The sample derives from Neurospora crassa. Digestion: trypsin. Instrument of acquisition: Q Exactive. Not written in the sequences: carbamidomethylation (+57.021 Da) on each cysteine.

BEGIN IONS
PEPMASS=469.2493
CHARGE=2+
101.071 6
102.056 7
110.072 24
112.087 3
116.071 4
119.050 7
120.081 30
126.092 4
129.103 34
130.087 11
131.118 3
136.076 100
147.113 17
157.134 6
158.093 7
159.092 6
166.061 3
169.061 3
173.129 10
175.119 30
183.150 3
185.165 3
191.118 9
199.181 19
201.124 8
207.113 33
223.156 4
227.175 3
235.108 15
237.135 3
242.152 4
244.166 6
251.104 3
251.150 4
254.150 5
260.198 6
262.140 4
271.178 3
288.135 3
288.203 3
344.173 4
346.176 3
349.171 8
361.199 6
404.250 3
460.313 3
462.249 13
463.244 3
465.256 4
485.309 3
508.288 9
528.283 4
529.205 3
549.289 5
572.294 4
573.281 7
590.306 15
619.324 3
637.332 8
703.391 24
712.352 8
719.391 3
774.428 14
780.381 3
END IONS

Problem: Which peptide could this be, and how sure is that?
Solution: YALQTWR
Confidence: very strong

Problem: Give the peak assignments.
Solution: 175.119 y(1) | 361.199 y(2) | 462.249 y(3) | 590.306 y(4) | 703.391 y(5) | 774.428 y(6) | 235.108 b(2) | 158.093 y(1)-NH3 | 344.173 y(2)-NH3 | 572.294 y(4)-H2O | 573.281 y(4)-NH3 | 207.113 a(2) | 242.152 int(LQ) | 288.135 int(TW) | 101.071 imm Q | 112.087 imm R-NH3 | 136.076 imm Y | 159.092 imm W

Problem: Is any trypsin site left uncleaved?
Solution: Zero missed sites.

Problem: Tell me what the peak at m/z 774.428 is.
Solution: m/z 774.428, ion y(6), the last 6 residues (ALQTWR), charge 1+.